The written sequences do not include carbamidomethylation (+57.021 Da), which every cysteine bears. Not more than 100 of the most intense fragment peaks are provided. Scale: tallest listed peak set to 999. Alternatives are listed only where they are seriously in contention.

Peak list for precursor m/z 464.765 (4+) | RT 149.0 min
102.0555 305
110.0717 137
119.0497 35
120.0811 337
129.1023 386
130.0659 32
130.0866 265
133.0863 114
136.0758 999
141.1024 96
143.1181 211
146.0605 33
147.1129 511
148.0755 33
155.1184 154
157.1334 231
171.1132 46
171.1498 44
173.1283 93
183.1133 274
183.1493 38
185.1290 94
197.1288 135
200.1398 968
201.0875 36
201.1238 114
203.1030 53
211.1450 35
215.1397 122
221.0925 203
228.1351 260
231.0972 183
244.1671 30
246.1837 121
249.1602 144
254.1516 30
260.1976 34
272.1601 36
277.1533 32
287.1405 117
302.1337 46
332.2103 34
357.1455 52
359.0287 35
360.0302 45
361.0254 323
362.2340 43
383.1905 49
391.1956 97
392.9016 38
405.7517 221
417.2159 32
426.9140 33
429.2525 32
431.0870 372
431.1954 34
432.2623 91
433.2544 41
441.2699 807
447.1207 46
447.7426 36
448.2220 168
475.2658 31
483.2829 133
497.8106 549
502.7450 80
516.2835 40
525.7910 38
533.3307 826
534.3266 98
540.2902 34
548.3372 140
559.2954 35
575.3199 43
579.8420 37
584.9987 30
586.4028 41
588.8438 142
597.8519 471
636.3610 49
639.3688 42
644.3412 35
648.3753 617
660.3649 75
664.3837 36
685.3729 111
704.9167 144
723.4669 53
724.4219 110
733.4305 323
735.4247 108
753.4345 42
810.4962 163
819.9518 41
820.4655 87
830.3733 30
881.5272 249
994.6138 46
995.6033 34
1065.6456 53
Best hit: NLYGLTEAIASHRALVK
Chance of being right: 99%
Modifications: none | From protein: Lysosomal alpha-glucosidase (GAA, P10253)
Peaks accounted for: 102.0555 imm E; 110.0717 imm H; 129.1023 y1-H2O; 130.0866 y1-NH3; 136.0758 imm Y; 143.1181 int(GL-CO); 147.1129 y1; 157.1334 int(AI-CO); 171.1132 int(GL); 185.1290 int(AI); 197.1288 int(LT-H2O); 200.1398 a2; 201.0875 int(EA); 203.1030 int(TE-CO); 215.1397 int(LT); 221.0925 int(YG); 228.1351 b2; 231.0972 int(TE); 246.1837 y2; 249.1602 int(LY-CO); 254.1516 int(GLT-H2O); 272.1601 int(GLT); 277.1533 int(LY); 302.1337 int(TEA); 332.2103 y9^3+; 362.2340 y6^2+; 391.1956 b3; 405.7517 y7^2+; 431.1954 b4-NH3; 432.2623 y8-H2O^2+; 441.2699 y8^2+; 448.2220 b4; 497.8106 y9^2+; 533.3307 y10^2+; 586.4028 y5; 588.8438 y11-H2O^2+; 597.8519 y11^2+; 639.3688 y12-H2O^2+; 644.3412 b6-H2O; 648.3753 y12^2+; 704.9167 y13^2+; 723.4669 y6; 724.4219 y14-H2O^2+; 733.4305 y14^2+; 810.4962 y7; 881.5272 y8; 994.6138 y9; 1065.6456 y10

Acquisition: Species sampled: Homo sapiens. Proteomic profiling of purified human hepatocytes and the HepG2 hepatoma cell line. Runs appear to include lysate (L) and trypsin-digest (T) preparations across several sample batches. Recorded for this sample: method: Q Exactive, LC-MS/MS. Acquired with HCD fragmentation.